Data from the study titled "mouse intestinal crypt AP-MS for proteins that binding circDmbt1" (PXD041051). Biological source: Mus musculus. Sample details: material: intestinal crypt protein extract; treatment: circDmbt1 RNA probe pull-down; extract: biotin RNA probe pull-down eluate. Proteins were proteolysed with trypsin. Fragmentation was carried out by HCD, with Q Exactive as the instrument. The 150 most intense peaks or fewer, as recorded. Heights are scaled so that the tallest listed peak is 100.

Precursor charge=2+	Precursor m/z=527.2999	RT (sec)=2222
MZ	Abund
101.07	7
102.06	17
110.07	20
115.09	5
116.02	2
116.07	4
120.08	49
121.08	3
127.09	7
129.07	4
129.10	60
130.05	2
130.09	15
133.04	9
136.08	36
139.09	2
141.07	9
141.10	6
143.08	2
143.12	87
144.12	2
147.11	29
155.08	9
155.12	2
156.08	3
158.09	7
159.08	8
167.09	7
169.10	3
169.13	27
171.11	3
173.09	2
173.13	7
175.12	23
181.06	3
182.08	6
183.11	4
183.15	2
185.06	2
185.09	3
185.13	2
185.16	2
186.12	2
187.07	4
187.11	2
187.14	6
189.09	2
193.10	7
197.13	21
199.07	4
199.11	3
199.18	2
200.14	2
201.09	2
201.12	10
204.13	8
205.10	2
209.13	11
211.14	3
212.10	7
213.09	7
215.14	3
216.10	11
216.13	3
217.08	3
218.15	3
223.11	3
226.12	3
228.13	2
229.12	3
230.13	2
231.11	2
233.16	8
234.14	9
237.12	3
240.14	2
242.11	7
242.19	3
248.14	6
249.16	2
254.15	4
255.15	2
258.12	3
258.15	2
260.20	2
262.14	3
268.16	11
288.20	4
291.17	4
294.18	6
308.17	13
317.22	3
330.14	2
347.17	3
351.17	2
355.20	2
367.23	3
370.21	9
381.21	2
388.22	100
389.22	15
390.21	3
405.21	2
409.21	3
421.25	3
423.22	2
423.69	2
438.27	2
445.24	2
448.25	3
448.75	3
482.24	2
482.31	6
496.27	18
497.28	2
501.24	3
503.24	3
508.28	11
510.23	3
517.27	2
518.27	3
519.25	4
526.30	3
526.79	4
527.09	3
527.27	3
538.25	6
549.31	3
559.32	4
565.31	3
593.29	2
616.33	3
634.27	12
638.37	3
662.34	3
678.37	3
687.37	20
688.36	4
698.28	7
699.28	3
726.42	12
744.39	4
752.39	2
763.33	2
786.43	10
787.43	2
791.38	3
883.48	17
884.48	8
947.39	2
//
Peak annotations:
| m/z | ion |
|---|---|
| 147.11 | y1 |
| 234.14 | y2 |
| 291.17 | y3 |
| 388.22 | y4 |
| 503.24 | y5 |
| 616.33 | y6 |
| 687.37 | y7 |
| 786.43 | y8 |
| 883.48 | y9 |
| 171.11 | b1 |
| 268.16 | b2 |
| 367.23 | b3 |
| 438.27 | b4 |
| 129.10 | y1-H2O |
| 130.09 | y1-NH3 |
| 216.13 | y2-H2O |
| 370.21 | y4-H2O |
| 143.12 | a1 |
| 242.11 | int PGS |
| 496.27 | int PVALD |
| 144.12 | a1 isotope |
| 389.22 | y4 isotope |
| 497.28 | int PVALD isotope |
| 688.36 | y7 isotope |
| 787.43 | y8 isotope |
| 884.48 | y9 isotope |
Leading candidate: (cam)-LPVALDPGSK
Match probability: 90%
PTMs: carbamidomethylation on the N-terminus | Calculated monoisotopic mass: 1052.5866 Da | Mass error: -1.3 ppm | Matched intensity: 40% | Bonds covered: 9 of 9 | Protein match: Dolichyl-diphosphooligosaccharide--protein glycosyltransferase subunit 1 (Rpn1, Q91YQ5) | Position in protein: 118-127 | Taxon: Mus musculus | Observed mass: 1052.585 Da